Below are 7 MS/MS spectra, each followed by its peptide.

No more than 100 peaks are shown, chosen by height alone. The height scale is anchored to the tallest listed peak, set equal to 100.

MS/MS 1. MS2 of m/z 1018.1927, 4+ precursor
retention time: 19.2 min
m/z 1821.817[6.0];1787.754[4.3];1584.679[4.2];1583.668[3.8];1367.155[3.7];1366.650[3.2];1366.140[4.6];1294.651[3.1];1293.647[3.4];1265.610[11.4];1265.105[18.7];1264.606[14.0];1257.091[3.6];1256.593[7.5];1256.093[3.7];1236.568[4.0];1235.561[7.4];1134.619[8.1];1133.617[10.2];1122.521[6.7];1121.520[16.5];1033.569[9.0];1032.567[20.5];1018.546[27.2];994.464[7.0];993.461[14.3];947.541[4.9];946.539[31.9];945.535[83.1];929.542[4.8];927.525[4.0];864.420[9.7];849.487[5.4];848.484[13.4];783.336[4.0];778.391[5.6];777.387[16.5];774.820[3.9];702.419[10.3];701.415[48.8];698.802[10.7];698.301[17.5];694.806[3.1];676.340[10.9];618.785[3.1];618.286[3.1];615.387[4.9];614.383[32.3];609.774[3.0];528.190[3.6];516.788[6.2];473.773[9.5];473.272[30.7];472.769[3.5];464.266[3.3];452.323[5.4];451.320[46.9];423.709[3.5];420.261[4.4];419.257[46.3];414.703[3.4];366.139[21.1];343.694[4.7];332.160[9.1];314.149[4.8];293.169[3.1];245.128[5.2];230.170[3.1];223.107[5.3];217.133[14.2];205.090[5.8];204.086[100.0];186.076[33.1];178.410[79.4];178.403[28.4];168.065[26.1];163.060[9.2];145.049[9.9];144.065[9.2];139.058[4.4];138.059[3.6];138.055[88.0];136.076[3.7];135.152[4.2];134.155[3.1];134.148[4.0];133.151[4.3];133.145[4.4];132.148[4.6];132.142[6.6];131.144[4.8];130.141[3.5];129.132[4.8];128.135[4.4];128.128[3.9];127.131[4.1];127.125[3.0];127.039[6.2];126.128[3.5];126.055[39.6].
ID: (tmtpro)-NPC(cam)TSEQN(HexNAc2Hex7)C(cam)TSPFSYK(tmtpro) isolated at M+1 (probable)
Cleavages seen: 14 of 15
Annotated peaks:
ion	m/z
HexNAc oxonium	204.09
HexNAc fragment oxonium	138.06
y5	945.54
y3	701.42
y1	451.32
b1	419.26
HexNAc-H2O oxonium	186.08
y2	614.38
y5 isotope	946.54
y5 2+	473.27
HexNAc-2H2O oxonium	168.07
HexHexNAc oxonium	366.14
y6	1032.57
Y0 2+ isotope	1265.11
b4	777.39
b7	1121.52
b6	993.46
int PF-CO	217.13
Y0 2+	1264.61
y4	848.48
Y0 2+ 2nd isotope	1265.61
b3	676.34
y3 isotope	702.42
y7	1133.62
b5	864.42
y5 2+ isotope	473.77
HexNAc fragment oxonium	144.07
int SPF	332.16
y6 isotope	1033.57
y7 isotope	1134.62
b8	1235.56
b6 isotope	994.46
b7 isotope	1122.52
reporter	132.14
y6 2+	516.79
HexNAc oxonium isotope	205.09
b4 isotope	778.39
y4 isotope	849.49
y1 isotope	452.32
int PF	245.13
y2 isotope	615.39
y5 2nd isotope	947.54
reporter	129.13
reporter	131.14
int SPF-H2O	314.15
Y1 2+	1366.14
reporter	132.15
b1 isotope	420.26
HexNAc fragment oxonium isotope	139.06
reporter	133.15
reporter	128.14
reporter	133.15
reporter	135.15
b11 isotope	1584.68
reporter	127.13
b8 isotope	1236.57
y5-H2O	927.53
reporter	134.15
reporter	128.13
b11	1583.67
Y1 2+ 2nd isotope	1367.16
immonium Y	136.08
Hex2HexNAc oxonium	528.19
reporter	130.14
reporter	126.13
y8	1293.65
y5-H2O 2+	464.27
Y1 2+ isotope	1366.65
y8 isotope	1294.65
reporter	134.16
reporter	127.13

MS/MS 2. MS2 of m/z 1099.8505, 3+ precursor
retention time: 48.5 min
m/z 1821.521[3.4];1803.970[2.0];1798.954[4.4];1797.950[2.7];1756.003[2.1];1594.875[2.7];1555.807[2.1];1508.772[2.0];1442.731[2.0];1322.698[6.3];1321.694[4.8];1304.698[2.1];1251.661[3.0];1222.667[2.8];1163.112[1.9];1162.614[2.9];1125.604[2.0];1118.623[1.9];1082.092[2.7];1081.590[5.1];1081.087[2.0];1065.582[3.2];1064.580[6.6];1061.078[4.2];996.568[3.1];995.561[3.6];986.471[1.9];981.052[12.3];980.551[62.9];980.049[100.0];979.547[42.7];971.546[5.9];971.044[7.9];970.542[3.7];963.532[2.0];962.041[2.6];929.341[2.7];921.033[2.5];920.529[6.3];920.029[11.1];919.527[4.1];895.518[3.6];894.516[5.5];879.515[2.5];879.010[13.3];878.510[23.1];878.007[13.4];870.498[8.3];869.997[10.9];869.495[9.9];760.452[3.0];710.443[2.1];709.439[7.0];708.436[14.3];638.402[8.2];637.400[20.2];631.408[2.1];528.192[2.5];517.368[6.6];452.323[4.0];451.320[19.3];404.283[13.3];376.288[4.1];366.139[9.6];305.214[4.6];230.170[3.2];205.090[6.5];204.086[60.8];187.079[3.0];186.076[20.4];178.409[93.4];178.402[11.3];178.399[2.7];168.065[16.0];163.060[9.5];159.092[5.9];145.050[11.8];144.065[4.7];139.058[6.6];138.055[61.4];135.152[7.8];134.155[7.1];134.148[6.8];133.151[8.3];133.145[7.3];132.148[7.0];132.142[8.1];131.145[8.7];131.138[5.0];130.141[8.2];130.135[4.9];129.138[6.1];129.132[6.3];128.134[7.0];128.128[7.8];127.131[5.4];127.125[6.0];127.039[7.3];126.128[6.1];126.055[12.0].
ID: (tmtpro)-VIN(HexNAc2Hex7)ETWAWK(tmtpro) isolated at M+2 (probable)
Cleavages seen: 8 of 8
Annotated peaks:
ion	m/z
Y1 2+ isotope	980.05
Y1 2+ 2nd isotope	980.55
HexNAc fragment oxonium	138.06
HexNAc oxonium	204.09
Y1 2+	979.55
Y0 2+ isotope	878.51
HexNAc-H2O oxonium	186.08
y2	637.40
y1	451.32
HexNAc-2H2O oxonium	168.07
y3	708.44
Y0 2+	878.01
Y0 2+ 2nd isotope	879.01
b1	404.28
Y1 2+ 3rd isotope	981.05
HexHexNAc oxonium	366.14
reporter	131.15
reporter	133.15
reporter	130.14
y2 isotope	638.40
reporter	132.14
reporter	128.13
reporter	135.15
reporter	133.15
reporter	134.16
reporter	128.13
y3 isotope	709.44
reporter	132.15
reporter	134.15
b2	517.37
HexNAc fragment oxonium isotope	139.06
HexNAc oxonium isotope	205.09
reporter	129.13
reporter	126.13
reporter	129.14
reporter	127.13
immonium W	159.09
y4	894.52
reporter	127.13
Y2 2+ isotope	1081.59
reporter	131.14
reporter	130.14
HexNAc fragment oxonium	144.07
whole tag	305.21
a1	376.29
y1 isotope	452.32
y5	995.56
y4 isotope	895.52
y5 isotope	996.57
b4	760.45
HexNAc-H2O oxonium isotope	187.08
Y2 2+ 2nd isotope	1082.09
Y0 2+ 3rd isotope	879.52
Hex2HexNAc oxonium	528.19
b8	1304.70
b3	631.41
y3 2nd isotope	710.44
Y2 2+	1081.09
b7	1118.62

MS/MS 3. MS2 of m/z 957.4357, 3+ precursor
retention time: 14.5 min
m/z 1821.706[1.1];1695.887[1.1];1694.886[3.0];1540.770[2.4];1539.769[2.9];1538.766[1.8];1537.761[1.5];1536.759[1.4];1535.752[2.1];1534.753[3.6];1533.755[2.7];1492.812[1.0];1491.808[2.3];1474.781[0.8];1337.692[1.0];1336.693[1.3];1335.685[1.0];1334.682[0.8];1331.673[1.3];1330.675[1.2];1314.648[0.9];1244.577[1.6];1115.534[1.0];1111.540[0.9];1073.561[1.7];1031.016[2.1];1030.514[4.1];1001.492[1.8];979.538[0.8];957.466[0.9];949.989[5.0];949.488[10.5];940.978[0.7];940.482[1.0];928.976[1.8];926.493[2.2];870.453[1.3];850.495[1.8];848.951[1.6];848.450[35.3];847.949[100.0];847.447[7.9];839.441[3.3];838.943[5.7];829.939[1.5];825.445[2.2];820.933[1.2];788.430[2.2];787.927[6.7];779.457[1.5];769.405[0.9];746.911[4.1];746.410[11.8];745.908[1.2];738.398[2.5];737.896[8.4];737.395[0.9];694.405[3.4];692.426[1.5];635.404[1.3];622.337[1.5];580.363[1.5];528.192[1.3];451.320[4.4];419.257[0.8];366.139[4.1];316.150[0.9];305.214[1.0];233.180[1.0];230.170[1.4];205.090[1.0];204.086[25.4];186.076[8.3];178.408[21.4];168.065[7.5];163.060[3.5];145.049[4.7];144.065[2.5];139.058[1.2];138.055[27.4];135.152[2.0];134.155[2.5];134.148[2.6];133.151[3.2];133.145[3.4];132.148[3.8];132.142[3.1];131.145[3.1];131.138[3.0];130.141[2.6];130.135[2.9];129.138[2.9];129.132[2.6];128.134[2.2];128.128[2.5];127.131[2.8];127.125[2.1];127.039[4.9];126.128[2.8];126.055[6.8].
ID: (tmtpro)-N(HexNAc2Hex6)FTMNEK(tmtpro) (probable)
Error: +1.6 ppm
Cleavages seen: 6 of 6
Annotated peaks:
ion	m/z
Y1 2+	847.95
Y1 2+ isotope	848.45
HexNAc fragment oxonium	138.06
HexNAc oxonium	204.09
Y0 2+	746.41
Y2 2+	949.49
HexNAc-H2O oxonium	186.08
HexNAc-2H2O oxonium	168.07
Y2 2+ isotope	949.99
y1	451.32
Y3 2+	1030.51
Y0 2+ isotope	746.91
HexHexNAc oxonium	366.14
reporter	132.15
y3	694.41
reporter	133.15
reporter	133.15
reporter	132.14
reporter	131.15
reporter	131.14
Y1	1694.89
reporter	129.14
reporter	130.14
reporter	126.13
reporter	127.13
reporter	134.15
reporter	129.13
reporter	130.14
reporter	128.13
reporter	134.16
HexNAc fragment oxonium	144.07
Y0	1491.81
reporter	128.13
y5	926.49
y4	825.45
reporter	127.13
Y3 2+ isotope	1031.02
reporter	135.15
y6	1073.56
Y1 2+ 2nd isotope	848.95
y2	580.36
Hex2HexNAc oxonium	528.19
HexNAc fragment oxonium isotope	139.06
Y1 isotope	1695.89
whole tag	305.21
HexNAc oxonium isotope	205.09
Y0 isotope	1492.81

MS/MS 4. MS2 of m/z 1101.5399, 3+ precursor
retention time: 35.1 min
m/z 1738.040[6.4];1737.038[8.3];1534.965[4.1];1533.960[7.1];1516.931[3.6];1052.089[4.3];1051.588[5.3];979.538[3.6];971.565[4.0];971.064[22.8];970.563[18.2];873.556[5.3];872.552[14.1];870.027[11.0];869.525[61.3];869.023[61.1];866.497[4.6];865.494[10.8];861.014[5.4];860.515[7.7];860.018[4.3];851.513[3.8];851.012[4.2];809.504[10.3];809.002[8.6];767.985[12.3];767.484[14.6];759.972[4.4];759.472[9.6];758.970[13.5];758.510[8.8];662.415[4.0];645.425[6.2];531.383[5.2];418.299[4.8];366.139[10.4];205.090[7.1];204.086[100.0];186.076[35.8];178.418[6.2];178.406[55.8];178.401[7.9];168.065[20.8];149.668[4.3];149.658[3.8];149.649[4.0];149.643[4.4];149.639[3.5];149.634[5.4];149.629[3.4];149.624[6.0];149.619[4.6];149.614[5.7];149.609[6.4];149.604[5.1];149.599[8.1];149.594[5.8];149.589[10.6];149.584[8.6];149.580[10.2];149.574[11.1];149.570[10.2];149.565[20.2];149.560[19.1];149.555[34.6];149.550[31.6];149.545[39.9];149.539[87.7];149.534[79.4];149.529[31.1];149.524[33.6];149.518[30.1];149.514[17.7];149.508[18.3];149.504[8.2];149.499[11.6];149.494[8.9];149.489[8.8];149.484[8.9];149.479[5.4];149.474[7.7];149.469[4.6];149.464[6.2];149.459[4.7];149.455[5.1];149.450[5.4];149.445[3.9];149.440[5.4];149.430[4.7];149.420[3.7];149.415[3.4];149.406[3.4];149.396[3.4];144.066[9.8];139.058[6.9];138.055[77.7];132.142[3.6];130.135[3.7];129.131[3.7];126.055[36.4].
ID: (tmtpro)-LLNINPNK(tmtpro) with an N-glycan of about 1769 Da, composition not settled (probable)
Annotated peaks:
ion	m/z
HexNAc oxonium	204.09
HexNAc fragment oxonium	138.06
Y1 2+ isotope	869.53
Y1 2+	869.02
HexNAc-H2O oxonium	186.08
Y2 2+ isotope	971.06
HexNAc-2H2O oxonium	168.07
Y2 2+	970.56
Y0 2+	767.48
b5	872.55
Y0 2+ isotope	767.99
Y1 2+ 2nd isotope	870.03
HexHexNAc oxonium	366.14
HexNAc fragment oxonium	144.07
b4	758.51
Y1	1737.04
Y0	1533.96
HexNAc oxonium isotope	205.09
HexNAc fragment oxonium isotope	139.06
Y1 isotope	1738.04
b3	645.43
Y3 2+	1051.59
b5 isotope	873.56
b2	531.38
b1	418.30
Y3 2+ isotope	1052.09
Y0 isotope	1534.97
y3	662.42
Y2 2+ 2nd isotope	971.57
reporter	130.14
reporter	129.13
reporter	132.14

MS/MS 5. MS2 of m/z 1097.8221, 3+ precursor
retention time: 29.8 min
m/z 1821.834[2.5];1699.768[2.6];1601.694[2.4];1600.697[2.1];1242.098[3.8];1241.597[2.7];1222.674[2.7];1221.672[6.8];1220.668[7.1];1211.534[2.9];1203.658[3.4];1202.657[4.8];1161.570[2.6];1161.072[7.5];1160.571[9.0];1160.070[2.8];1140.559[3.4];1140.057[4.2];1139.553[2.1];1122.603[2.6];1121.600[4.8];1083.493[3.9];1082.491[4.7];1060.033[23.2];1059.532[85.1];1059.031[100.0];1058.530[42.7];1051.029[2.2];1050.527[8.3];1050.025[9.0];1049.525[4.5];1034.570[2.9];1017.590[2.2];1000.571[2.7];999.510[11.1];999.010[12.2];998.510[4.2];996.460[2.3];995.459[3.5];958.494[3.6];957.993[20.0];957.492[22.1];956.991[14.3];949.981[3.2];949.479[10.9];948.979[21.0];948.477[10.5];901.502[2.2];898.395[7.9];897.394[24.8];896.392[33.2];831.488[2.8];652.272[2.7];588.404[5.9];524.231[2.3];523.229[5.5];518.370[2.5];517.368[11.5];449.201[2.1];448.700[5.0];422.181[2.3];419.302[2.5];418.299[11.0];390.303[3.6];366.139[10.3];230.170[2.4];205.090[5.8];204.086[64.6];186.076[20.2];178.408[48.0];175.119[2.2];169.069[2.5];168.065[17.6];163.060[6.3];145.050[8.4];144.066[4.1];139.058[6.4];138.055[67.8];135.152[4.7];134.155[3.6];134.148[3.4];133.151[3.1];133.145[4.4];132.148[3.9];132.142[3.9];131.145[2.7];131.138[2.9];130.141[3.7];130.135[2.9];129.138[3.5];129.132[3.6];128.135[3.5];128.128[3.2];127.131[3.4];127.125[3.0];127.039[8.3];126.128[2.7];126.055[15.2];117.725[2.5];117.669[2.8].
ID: (tmtpro)-LVAN(HexNAc2Hex6)ESVPFETSC(cam)R (probable)
Error: +0.1 ppm
Cleavages seen: 11 of 13
Annotated peaks:
ion	m/z
Y1 2+ isotope	1059.03
Y1 2+ 2nd isotope	1059.53
HexNAc fragment oxonium	138.06
HexNAc oxonium	204.09
Y1 2+	1058.53
y7	896.39
y7 isotope	897.39
Y1 2+ 3rd isotope	1060.03
Y0 2+ isotope	957.49
HexNAc-H2O oxonium	186.08
Y0 2+ 2nd isotope	957.99
HexNAc-2H2O oxonium	168.07
Y0 2+	956.99
b2	517.37
b1	418.30
HexHexNAc oxonium	366.14
y7 2nd isotope	898.40
HexNAc fragment oxonium isotope	139.06
b3	588.40
HexNAc oxonium isotope	205.09
y4	523.23
y7 2+	448.70
y9	1082.49
reporter	135.15
reporter	133.15
HexNAc fragment oxonium	144.07
reporter	132.15
y9 isotope	1083.49
reporter	132.14
reporter	130.14
reporter	134.16
a1	390.30
reporter	129.13
Y0 2+ 3rd isotope	958.49
reporter	129.14
y8	995.46
reporter	128.14
reporter	134.15
reporter	127.13
reporter	128.13
reporter	133.15
reporter	127.13
reporter	130.14
reporter	131.14
y10	1211.53
b5	831.49
Y2 2+	1160.07
b7-NH3	1000.57
reporter	131.15
reporter	126.13
y5	652.27
b2 isotope	518.37
HexNAc-2H2O oxonium isotope	169.07
b1 isotope	419.30
y8 isotope	996.46
y3	422.18
y4 isotope	524.23
y1	175.12
b7	1017.59
b6-NH3	901.50
y7 2+ isotope	449.20

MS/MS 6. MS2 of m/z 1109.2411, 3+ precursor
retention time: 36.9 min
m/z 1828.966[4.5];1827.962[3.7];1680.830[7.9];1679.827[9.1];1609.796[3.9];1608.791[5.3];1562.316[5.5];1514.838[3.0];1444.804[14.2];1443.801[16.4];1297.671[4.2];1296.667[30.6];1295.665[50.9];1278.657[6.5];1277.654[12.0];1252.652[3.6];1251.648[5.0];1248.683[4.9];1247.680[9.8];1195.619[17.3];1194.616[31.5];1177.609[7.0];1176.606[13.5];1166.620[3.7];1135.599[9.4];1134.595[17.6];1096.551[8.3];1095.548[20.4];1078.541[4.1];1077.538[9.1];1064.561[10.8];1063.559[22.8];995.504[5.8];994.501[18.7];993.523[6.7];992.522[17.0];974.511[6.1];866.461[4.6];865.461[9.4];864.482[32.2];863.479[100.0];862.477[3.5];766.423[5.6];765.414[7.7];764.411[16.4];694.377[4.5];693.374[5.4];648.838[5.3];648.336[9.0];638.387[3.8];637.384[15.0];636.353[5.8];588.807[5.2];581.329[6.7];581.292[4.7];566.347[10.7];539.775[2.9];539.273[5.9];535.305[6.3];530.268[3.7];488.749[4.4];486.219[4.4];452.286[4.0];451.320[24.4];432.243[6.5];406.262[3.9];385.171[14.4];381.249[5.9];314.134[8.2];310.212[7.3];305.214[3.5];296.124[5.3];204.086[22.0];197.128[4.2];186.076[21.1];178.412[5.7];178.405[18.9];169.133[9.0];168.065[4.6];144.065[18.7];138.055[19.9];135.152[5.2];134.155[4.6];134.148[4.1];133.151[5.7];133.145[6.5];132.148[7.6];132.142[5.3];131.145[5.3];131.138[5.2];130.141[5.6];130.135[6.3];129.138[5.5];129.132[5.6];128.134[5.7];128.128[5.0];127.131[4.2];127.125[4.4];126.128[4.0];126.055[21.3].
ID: (tmtpro)-TETGATETVTPSEAPVLAAEPEADK(tmtpro) plus O-linked sugar of composition HexNAc1 (+203.079 Da), site not determined (probable)
Annotated peaks:
ion	m/z
y5	863.48
b10	1295.67
y5 isotope	864.48
b9	1194.62
b10 isotope	1296.67
y1	451.32
y7	1063.56
HexNAc oxonium	204.09
HexNAc-H2O oxonium	186.08
b8	1095.55
HexNAc fragment oxonium	138.06
b7	994.50
HexNAc fragment oxonium	144.07
y8	1134.60
b9 isotope	1195.62
y6	992.52
y11	1443.80
b5	764.41
y3	637.38
int PSEA	385.17
y11 isotope	1444.80
b9-H2O	1176.61
b10-H2O	1277.65
y7 isotope	1064.56
y2	566.35
y9	1247.68
b6	865.46
y8 isotope	1135.60
b14	1679.83
b8-H2O	1077.54
int PV-CO	169.13
b8 isotope	1096.55
int PSE	314.13
b14 isotope	1680.83
b5 isotope	765.41
reporter	132.15
int PVL	310.21
b9-H2O isotope	1177.61
int PVLAAE	581.33
y6 isotope	993.52
b10-H2O isotope	1278.66
y5 2+	432.24
reporter	133.15
b2	535.31
reporter	130.14
y6-H2O	974.51
int APVL	381.25
b7 isotope	995.50
b3	636.35
reporter	128.13
reporter	133.15
reporter	130.14
reporter	129.13
b5 2nd isotope	766.42
reporter	129.14
b4	693.37
reporter	132.14
int PSE-H2O	296.12
b13	1608.79
reporter	131.15
reporter	131.14
reporter	135.15
reporter	128.13
y9 isotope	1248.68
int PSEAPV	581.29
HexNAc-2H2O oxonium	168.07
b6 isotope	866.46
reporter	134.16
b4 isotope	694.38
y15 isotope	1828.97
reporter	127.13
reporter	127.13
int PV	197.13
b10 2nd isotope	1297.67
b8-H2O isotope	1078.54
reporter	134.15
int PVLAA	452.29
reporter	126.13
b13 isotope	1609.80
b1	406.26
y3 isotope	638.39
y15	1827.96
a9	1166.62
whole tag	305.21
y12	1514.84

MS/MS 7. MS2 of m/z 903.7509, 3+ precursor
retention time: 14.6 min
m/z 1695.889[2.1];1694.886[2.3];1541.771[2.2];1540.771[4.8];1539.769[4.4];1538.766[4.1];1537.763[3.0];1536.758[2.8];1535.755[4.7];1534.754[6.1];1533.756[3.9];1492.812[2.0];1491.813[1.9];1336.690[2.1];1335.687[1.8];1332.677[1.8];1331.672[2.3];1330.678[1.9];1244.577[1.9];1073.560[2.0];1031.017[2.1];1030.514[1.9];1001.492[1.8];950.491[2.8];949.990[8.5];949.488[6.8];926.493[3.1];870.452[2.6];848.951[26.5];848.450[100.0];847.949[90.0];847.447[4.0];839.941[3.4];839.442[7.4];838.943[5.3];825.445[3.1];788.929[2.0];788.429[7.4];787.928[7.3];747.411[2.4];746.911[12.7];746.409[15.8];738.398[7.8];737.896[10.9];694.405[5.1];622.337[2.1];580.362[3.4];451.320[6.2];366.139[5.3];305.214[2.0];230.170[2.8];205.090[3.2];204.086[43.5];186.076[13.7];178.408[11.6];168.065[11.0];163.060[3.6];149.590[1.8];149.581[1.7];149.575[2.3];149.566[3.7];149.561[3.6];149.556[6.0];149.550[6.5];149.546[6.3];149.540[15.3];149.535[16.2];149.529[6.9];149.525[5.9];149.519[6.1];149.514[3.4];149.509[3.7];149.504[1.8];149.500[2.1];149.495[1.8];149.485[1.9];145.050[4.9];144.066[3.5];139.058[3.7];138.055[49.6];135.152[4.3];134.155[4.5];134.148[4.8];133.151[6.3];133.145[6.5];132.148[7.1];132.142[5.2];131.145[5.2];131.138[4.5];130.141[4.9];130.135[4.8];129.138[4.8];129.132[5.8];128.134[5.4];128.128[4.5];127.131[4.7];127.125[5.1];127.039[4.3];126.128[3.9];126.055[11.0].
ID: (tmtpro)-N(HexNAc2Hex5)FTMNEK(tmtpro) isolated at M+1 (probable)
Cleavages seen: 6 of 6
Annotated peaks:
ion	m/z
Y1 2+ isotope	848.45
Y1 2+	847.95
HexNAc fragment oxonium	138.06
HexNAc oxonium	204.09
Y1 2+ 2nd isotope	848.95
Y0 2+	746.41
HexNAc-H2O oxonium	186.08
Y0 2+ isotope	746.91
HexNAc-2H2O oxonium	168.07
Y2 2+ isotope	949.99
reporter	132.15
Y2 2+	949.49
reporter	133.15
reporter	133.15
y1	451.32
reporter	129.13
reporter	128.13
HexHexNAc oxonium	366.14
reporter	132.14
reporter	131.15
reporter	127.13
y3	694.41
reporter	130.14
reporter	129.14
reporter	130.14
reporter	134.15
reporter	127.13
reporter	134.16
reporter	128.13
reporter	131.14
reporter	135.15
reporter	126.13
HexNAc fragment oxonium isotope	139.06
HexNAc fragment oxonium	144.07
y2	580.36
HexNAc oxonium isotope	205.09
y4	825.45
y5	926.49
Y2 2+ 2nd isotope	950.49
Y0 2+ 2nd isotope	747.41
Y1	1694.89
Y1 isotope	1695.89
Y3 2+ isotope	1031.02
y6	1073.56
Y0 isotope	1492.81
whole tag	305.21
Y0	1491.81
Y3 2+	1030.51

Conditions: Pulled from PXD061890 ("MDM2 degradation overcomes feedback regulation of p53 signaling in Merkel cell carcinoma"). Sampled organism(s): Homo sapiens. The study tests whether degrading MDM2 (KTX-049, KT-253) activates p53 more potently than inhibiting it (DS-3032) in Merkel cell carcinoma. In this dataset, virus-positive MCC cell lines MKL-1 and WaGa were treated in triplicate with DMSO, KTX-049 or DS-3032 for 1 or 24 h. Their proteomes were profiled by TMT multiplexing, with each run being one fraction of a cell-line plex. The digesting enzyme was trypsin. The measurements used Orbitrap Fusion Lumos as the mass spectrometer and HCD for fragmentation.